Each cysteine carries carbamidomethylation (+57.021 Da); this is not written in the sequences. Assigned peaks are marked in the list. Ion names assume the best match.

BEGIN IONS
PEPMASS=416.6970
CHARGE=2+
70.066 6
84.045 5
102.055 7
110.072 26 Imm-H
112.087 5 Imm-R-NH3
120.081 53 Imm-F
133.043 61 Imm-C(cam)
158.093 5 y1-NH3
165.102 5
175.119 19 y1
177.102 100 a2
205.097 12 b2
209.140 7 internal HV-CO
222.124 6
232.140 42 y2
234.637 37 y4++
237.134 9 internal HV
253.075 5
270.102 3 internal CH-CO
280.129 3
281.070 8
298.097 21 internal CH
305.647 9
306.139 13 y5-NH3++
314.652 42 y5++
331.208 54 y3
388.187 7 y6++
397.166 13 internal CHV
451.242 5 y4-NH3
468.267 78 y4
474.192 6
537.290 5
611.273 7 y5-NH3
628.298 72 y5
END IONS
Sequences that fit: {"GFCHVGR": 0.99}
Explained intensity: 91%
Precursor neutral mass: 831.379 Da
Order not fixed by the main ion series: none

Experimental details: Source organism: Rattus norvegicus. Sample details: method: nanoLC-MS/MS, data-dependent acquisition, label-free. enzyme=trypsin.